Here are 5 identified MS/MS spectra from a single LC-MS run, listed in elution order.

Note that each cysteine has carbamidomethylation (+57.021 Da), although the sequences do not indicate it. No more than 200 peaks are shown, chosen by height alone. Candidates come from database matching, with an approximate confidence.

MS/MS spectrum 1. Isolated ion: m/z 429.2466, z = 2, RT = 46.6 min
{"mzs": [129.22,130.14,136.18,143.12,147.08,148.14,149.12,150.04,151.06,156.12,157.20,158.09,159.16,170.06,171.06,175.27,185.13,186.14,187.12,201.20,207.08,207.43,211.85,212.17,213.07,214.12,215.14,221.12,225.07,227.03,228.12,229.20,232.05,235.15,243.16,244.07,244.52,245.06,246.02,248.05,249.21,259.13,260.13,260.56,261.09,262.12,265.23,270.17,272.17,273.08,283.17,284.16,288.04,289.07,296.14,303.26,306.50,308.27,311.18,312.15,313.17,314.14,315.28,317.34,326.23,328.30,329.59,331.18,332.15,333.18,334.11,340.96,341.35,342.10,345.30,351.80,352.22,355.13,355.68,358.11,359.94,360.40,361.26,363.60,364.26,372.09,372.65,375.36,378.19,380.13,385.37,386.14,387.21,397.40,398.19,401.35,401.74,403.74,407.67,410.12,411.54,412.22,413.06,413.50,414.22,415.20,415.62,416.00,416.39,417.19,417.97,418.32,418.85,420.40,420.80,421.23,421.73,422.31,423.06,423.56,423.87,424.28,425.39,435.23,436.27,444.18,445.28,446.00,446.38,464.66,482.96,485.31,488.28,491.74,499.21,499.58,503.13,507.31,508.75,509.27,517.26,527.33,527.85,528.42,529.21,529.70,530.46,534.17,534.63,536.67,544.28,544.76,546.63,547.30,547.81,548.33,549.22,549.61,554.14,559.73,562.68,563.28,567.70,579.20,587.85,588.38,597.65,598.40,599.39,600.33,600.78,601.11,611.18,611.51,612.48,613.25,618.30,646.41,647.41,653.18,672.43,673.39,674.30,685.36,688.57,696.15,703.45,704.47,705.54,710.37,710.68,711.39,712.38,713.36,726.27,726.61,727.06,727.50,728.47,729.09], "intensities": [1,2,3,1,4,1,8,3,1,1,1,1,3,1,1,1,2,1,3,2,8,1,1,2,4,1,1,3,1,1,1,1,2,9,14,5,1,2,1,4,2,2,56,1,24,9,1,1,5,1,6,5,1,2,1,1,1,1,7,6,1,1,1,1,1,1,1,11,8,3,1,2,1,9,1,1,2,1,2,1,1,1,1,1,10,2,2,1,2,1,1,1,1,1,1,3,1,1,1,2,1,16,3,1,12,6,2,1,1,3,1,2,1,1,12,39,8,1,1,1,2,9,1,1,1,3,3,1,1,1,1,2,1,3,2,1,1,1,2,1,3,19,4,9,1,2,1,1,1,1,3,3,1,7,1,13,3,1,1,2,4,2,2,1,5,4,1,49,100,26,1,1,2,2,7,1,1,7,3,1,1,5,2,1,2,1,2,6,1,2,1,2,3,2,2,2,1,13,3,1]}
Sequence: MQALPAVK
Conf.: confident
PTMs: none
Elemental formula: C38H68N10O10S
Calculated monoisotopic mass: 856.4841 Da
Matched intensity: 26%
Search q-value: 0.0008
Protein's organism: Prymnesium parvum
Precursor neutral mass: 856.479 Da
Marked peaks: 130.14: y1-NH3 | 147.08: y1 | 243.16: b2-NH3 | 260.13: b2 | 331.18: b3 | 414.22: y4 | 421.23: precursor-NH3++ | 444.18: b4 | 527.33: y5 | 598.40: y6 | 711.39: b7

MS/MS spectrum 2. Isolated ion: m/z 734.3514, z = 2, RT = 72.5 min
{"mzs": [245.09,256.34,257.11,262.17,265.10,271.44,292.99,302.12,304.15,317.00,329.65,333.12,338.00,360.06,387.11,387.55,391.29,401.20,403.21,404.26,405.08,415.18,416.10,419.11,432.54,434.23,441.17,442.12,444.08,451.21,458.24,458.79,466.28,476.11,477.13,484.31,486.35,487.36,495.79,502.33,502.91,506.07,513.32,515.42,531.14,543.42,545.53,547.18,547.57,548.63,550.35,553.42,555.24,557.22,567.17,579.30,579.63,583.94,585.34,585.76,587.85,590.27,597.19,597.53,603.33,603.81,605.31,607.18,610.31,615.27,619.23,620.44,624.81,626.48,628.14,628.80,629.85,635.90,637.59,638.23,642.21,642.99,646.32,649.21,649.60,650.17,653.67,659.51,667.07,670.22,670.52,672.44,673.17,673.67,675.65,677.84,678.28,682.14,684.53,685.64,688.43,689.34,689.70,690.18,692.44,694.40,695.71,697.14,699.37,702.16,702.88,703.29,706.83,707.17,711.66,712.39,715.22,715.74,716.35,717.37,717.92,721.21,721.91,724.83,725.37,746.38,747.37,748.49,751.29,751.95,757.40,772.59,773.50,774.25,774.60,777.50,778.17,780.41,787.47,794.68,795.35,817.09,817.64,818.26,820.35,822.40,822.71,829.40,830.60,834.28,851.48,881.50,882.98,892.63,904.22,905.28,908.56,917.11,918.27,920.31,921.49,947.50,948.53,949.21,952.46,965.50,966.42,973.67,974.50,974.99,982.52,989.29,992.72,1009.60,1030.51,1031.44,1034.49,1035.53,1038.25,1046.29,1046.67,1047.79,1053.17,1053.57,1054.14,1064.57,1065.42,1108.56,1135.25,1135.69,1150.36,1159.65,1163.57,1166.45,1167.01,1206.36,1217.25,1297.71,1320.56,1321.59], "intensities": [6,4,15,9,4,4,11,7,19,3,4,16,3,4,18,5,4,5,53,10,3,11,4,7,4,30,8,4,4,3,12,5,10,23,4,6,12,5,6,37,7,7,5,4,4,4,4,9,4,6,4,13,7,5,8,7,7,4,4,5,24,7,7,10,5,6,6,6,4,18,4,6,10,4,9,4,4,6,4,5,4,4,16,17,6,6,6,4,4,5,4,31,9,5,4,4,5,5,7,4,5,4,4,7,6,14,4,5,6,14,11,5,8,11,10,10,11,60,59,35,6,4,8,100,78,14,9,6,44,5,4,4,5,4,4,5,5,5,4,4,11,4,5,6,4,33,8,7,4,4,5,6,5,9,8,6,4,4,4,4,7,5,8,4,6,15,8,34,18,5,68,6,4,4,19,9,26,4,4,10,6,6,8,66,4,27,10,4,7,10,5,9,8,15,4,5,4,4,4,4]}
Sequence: VAMLACAGM(ox)ITADK
Conf.: confident
PTMs: oxidation on M9
Elemental formula: C60H106N16O20S3
Calculated monoisotopic mass: 1466.6931 Da
Matched intensity: 25%
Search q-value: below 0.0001
Protein's organism: Prymnesium parvum
Precursor neutral mass: 1466.688 Da
Marked peaks: 245.09: y2-NH3 | 262.17: y2 | 302.12: b3 | 333.12: y3 | 415.18: b4 | 416.10: b4 isotope | 434.23: y4 | 458.24: a5 | 486.35: b5 | 487.36: b5 isotope | 547.18: y5 | 646.32: b6 | 694.40: y6 | 699.37: b7-H2O | 725.37: precursor-H2O++ | 746.38: a8 | 751.29: y7 | 822.40: y8 | 921.49: b9 | 982.52: y9 | 1034.49: b10 | 1053.57: y10 | 1166.45: y11 | 1321.59: b13

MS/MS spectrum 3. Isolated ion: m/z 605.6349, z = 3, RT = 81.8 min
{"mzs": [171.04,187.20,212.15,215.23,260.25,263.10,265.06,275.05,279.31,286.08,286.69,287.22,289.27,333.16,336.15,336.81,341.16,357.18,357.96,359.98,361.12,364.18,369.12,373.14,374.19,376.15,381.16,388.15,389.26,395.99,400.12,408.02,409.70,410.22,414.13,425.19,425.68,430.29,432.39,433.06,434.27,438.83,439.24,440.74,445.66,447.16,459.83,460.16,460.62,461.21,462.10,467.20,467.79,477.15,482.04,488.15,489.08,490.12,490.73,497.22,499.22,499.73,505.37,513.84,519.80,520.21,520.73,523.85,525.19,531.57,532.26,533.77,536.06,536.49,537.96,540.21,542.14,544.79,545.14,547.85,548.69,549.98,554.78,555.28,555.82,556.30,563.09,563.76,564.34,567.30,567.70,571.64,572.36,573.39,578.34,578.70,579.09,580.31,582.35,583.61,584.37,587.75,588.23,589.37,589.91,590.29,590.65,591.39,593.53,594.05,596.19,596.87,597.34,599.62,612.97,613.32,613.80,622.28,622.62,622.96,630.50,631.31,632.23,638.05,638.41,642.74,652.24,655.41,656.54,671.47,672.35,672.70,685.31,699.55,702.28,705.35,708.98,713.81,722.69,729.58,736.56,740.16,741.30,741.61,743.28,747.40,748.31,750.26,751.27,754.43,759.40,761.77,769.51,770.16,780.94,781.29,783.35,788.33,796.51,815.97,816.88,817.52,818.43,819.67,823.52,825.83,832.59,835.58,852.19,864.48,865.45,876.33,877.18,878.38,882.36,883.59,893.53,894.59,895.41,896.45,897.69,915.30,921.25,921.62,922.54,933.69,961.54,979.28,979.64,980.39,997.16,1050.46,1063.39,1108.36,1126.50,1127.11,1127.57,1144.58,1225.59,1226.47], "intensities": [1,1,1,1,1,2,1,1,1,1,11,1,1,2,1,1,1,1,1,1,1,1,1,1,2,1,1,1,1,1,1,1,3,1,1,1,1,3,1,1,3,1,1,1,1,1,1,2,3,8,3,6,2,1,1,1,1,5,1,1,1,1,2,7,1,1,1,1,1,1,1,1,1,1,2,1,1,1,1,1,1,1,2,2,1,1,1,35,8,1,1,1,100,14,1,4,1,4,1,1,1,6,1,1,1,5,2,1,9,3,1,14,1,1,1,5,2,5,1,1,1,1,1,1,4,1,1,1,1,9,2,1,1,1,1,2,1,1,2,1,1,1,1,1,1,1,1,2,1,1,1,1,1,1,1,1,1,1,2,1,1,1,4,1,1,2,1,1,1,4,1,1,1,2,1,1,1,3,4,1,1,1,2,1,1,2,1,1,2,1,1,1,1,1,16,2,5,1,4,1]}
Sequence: EYLHLPEDM(ox)VPNTLK
Conf.: confident
PTMs: oxidation on M9
Elemental formula: C81H127N19O26S
Calculated monoisotopic mass: 1813.8920 Da
Matched intensity: 47%
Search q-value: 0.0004
Protein's organism: Prymnesium parvum
Precursor neutral mass: 1813.883 Da
Marked peaks: 286.69: y5++ | 409.70: y7++ | 467.20: y8++ | 563.76: b9-H2O++ | 572.36: y5 | 573.39: y5 isotope | 580.31: y10++ | 613.32: b10-H2O++ | 622.28: b10++ | 638.41: b5-H2O | 671.47: y6 | 672.35: y6 isotope | 705.35: y12++ | 818.43: y7 | 864.48: b7-H2O | 865.45: b7-H2O isotope | 1126.50: b9-H2O | 1225.59: b10-H2O | 1226.47: b10-H2O isotope

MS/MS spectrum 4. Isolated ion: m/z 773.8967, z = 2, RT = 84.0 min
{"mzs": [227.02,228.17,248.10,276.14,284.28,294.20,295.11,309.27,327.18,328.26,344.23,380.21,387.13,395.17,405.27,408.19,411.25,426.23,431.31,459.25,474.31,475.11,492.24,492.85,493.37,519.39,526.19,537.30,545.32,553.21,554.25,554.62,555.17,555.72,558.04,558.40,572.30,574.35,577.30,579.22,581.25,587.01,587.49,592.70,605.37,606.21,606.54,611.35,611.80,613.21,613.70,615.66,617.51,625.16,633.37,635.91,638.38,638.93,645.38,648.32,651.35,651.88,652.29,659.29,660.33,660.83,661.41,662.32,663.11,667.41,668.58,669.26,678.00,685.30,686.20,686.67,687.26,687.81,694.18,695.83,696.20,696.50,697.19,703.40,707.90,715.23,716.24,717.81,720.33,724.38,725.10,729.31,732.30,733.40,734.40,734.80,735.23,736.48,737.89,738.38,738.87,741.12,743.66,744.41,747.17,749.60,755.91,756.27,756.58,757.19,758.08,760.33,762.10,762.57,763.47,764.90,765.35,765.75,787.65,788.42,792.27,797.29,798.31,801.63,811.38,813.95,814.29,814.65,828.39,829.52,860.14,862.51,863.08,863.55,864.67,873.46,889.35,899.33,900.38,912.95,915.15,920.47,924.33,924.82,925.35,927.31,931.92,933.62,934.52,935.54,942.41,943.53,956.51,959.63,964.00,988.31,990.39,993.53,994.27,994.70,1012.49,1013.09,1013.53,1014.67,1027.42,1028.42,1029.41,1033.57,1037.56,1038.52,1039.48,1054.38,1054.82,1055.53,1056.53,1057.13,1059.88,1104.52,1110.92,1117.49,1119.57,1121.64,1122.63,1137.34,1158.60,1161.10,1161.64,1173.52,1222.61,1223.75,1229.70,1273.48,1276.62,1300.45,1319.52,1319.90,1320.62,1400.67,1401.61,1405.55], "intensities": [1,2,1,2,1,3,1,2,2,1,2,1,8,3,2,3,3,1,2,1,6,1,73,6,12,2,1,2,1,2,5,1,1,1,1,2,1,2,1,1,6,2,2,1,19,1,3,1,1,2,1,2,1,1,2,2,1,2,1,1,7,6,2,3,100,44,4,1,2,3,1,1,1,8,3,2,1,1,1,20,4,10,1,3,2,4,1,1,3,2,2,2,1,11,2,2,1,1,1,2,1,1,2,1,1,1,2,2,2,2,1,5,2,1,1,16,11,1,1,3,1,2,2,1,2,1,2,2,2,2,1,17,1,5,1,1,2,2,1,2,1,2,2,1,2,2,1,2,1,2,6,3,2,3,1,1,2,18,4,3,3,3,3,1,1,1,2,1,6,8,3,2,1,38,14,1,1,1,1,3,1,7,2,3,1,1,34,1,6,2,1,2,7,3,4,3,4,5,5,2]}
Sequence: VGAPTQMEQLPTFK
Conf.: confident
PTMs: none
Elemental formula: C69H111N17O21S
Calculated monoisotopic mass: 1545.7861 Da
Matched intensity: 51%
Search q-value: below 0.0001
Protein's organism: Prymnesium parvum
Precursor neutral mass: 1545.779 Da
Marked peaks: 228.17: b3 | 294.20: y2 | 395.17: y3 | 408.19: b5-H2O | 474.31: y4-H2O | 475.11: y4-H2O isotope | 492.24: y4 | 537.30: b6-NH3 | 554.25: b6 | 605.37: y5 | 606.21: y5 isotope | 660.33: y11++ | 667.41: b7-H2O | 668.58: b7-H2O isotope | 685.30: b7 | 686.20: b7 isotope | 695.83: y12++ | 724.38: y13++ | 733.40: y6 | 734.40: y6 isotope | 764.90: precursor-H2O++ | 797.29: b8-NH3 | 862.51: y7 | 924.33: b9-H2O | 942.41: b9 | 943.53: b9 isotope | 993.53: y8 | 1037.56: b10-H2O | 1038.52: b10-NH3 | 1039.48: b10-NH3 isotope | 1055.53: b10 | 1056.53: b10 isotope | 1121.64: y9 | 1122.63: y9 isotope | 1222.61: y10 | 1223.75: y10 isotope | 1400.67: b13 | 1401.61: b13 isotope

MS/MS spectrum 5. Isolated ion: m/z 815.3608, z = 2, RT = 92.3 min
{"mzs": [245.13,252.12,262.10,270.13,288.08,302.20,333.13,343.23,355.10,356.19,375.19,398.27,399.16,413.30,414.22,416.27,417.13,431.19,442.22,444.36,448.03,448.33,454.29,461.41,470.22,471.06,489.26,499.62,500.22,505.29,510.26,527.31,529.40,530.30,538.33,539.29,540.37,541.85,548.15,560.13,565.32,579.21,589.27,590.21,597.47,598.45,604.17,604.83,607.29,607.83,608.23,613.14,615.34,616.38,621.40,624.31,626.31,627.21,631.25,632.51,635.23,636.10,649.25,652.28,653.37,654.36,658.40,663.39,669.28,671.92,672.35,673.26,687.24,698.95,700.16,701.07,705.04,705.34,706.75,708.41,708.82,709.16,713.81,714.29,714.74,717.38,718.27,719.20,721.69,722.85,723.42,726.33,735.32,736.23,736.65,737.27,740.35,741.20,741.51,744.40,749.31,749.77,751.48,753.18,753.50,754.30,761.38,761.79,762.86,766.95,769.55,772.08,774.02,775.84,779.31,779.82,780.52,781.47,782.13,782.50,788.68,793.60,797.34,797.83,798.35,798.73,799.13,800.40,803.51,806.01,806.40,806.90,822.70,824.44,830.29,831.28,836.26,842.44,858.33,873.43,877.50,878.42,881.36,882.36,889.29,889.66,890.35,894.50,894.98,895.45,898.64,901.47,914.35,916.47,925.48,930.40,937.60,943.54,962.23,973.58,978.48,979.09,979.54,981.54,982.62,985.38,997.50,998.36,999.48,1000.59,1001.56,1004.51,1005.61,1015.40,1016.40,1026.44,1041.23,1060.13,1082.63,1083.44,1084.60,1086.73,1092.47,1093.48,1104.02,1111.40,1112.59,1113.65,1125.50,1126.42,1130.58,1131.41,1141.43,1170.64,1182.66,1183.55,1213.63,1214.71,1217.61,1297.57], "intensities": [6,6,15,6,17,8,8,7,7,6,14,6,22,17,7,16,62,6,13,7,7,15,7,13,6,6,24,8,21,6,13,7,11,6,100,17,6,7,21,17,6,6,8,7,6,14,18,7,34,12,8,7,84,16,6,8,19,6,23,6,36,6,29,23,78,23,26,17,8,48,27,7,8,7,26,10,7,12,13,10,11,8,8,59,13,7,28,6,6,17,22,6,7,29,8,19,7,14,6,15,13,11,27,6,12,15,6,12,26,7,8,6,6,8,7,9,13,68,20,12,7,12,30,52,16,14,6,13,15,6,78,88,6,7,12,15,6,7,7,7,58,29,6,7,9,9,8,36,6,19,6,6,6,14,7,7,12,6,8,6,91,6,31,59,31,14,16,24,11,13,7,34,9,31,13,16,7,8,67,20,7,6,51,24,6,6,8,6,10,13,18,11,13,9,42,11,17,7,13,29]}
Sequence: ANFDGFTYVDSGHLS
Conf.: confident
PTMs: none
Elemental formula: C73H100N18O25
Calculated monoisotopic mass: 1628.7107 Da
Matched intensity: 24%
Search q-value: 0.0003
Protein's organism: Prymnesium parvum
Precursor neutral mass: 1628.707 Da
Marked peaks: 333.13: b3 | 413.30: y4 | 431.19: b4-NH3 | 448.33: b4 | 500.22: y5 | 505.29: b5 | 615.34: y6 | 616.38: y6 isotope | 624.31: a6 | 635.23: b6-NH3 | 636.10: b6-NH3 isotope | 652.28: b6 | 714.29: y7 | 735.32: b7-H2O | 753.50: b7 | 806.40: precursor-H2O++ | 877.50: y8 | 878.42: y8 isotope | 916.47: b8 | 978.48: y9 | 997.50: b9-H2O | 1015.40: b9 | 1016.40: b9 isotope | 1112.59: b10-H2O | 1113.65: b10-H2O isotope | 1125.50: y10 | 1130.58: b10 | 1131.41: b10 isotope | 1182.66: y11 | 1183.55: y11 isotope | 1217.61: b11 | 1297.57: y12

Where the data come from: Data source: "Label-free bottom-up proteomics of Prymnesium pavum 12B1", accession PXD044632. The biological source of the sample is Prymnesium parvum. Bottom-up label-free proteomics of the haptophyte alga Prymnesium parvum strain 12B1, aimed at finding tryptic peptides that confirm expression of the putative giant PKZILLA polyketide synthase proteins. One cell pellet was digested and injected three times as technical replicates. Sample details: strain: 12B1; material: lyophilized cell pellet; extract: tryptic peptides (urea/SDS lysate). The digesting enzyme was trypsin. The mass spectrometer used was Orbitrap Fusion, with CID as the fragmentation method. Fragment masses are of low resolution, good to about 0.5 m/z.